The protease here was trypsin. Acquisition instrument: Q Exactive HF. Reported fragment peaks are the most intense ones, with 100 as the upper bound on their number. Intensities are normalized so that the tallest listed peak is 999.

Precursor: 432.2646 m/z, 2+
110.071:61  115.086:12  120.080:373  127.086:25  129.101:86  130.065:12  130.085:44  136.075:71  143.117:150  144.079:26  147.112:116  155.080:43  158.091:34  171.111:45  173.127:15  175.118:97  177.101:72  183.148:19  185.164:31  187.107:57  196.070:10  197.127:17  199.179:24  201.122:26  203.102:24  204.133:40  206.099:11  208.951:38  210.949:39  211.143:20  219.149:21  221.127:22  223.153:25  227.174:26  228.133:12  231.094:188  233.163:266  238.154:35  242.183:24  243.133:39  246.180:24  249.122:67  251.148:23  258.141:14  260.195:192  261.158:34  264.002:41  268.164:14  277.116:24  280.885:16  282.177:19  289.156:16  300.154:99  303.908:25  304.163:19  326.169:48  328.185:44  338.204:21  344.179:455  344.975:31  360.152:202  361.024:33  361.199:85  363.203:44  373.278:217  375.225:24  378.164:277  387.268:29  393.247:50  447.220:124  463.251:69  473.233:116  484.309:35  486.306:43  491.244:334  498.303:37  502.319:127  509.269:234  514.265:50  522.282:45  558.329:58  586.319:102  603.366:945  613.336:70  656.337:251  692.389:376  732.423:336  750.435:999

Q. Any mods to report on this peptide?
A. No modifications to list.

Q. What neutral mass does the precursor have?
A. 862.515 Da; that is (m/z − 1.00728) times 2.

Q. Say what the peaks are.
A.
  147.11 y1 +K
  260.20 y2 +L
  373.28 y3 +L
  502.32 y4 +E
  603.37 y5 +T
  750.44 y6 +F
  261.16 b2 +IF
  491.24 b4 +TE
  129.10 y1-H2O
  130.09 y1-NH3
  242.18 y2-H2O
  484.31 y4-H2O
  732.42 y6-H2O
  473.23 b4-H2O
  586.32 b5-H2O
  233.16 a2
  463.25 a4
  199.18 int LL-CO
  203.10 int TE-CO
  221.13 int FT-CO
  227.17 int LL
  231.09 int TE
  243.13 int EL
  249.12 int FT
  326.17 int TEL-H2O
  344.18 int TEL
  360.15 int FTE-H2O
  378.16 int FTE
  120.08 imm. F

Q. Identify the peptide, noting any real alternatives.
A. IFTELLK
Confidence in the match: very high
Other contenders: none in contention

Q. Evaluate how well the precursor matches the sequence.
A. We calculate m/z 432.2655, so the error is -2.0 ppm.